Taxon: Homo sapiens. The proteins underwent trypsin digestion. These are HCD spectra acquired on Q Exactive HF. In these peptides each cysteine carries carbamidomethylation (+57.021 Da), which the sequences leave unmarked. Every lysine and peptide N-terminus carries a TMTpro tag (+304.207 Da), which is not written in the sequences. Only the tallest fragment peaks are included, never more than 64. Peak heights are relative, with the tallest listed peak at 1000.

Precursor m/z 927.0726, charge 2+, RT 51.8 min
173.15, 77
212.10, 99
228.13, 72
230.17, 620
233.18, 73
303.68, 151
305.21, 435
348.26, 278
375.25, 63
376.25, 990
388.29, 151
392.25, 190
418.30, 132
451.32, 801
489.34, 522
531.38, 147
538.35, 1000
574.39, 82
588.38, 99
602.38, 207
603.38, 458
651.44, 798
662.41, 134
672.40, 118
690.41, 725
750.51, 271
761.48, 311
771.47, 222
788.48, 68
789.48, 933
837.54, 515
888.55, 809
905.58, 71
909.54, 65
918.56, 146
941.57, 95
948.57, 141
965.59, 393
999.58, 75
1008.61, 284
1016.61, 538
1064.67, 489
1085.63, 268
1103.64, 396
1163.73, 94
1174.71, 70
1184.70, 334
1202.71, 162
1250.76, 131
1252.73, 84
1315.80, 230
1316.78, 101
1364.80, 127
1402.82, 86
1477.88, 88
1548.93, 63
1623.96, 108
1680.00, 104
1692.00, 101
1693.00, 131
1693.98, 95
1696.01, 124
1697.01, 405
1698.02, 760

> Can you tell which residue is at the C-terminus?
Lysine, symbol K.

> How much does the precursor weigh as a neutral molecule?
Using (m/z − 1.00728) × 2, the mass is 1852.131 Da.

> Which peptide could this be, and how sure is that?
ALNSVVQSVLSK, probability 0.99

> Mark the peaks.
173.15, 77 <?>
212.10, 99 <?>
228.13, 72 <internal LN>
230.17, 620 <?>
233.18, 73 <?>
303.68, 151 <?>
305.21, 435 <tag ion>
348.26, 278 <a1>
375.25, 63 <?>
376.25, 990 <b1>
388.29, 151 <?>
392.25, 190 <?>
418.30, 132 <?>
451.32, 801 <y1>
489.34, 522 <b2>
531.38, 147 <?>
538.35, 1000 <y2>
574.39, 82 <?>
588.38, 99 <?>
602.38, 207 <?>
603.38, 458 <b3>
651.44, 798 <y3>
662.41, 134 <a4>
672.40, 118 <b4-H2O>
690.41, 725 <b4>
750.51, 271 <y4>
761.48, 311 <a5>
771.47, 222 <b5-H2O>
788.48, 68 <?>
789.48, 933 <b5>
837.54, 515 <y5>
888.55, 809 <b6>
905.58, 71 <?>
909.54, 65 <?>
918.56, 146 <precursor-NH3++>
941.57, 95 <?>
948.57, 141 <y6-NH3>
965.59, 393 <y6>
999.58, 75 <b7-NH3>
1008.61, 284 <?>
1016.61, 538 <b7>
1064.67, 489 <y7>
1085.63, 268 <b8-H2O>
1103.64, 396 <b8>
1163.73, 94 <y8>
1174.71, 70 <a9>
1184.70, 334 <b9-H2O>
1202.71, 162 <b9>
1250.76, 131 <y9>
1252.73, 84 <?>
1315.80, 230 <b10>
1316.78, 101 <?>
1364.80, 127 <y10>
1402.82, 86 <b11>
1477.88, 88 <y11>
1548.93, 63 <?>
1623.96, 108 <?>
1680.00, 104 <?>
1692.00, 101 <?>
1693.00, 131 <?>
1693.98, 95 <?>
1696.01, 124 <?>
1697.01, 405 <?>
1698.02, 760 <?>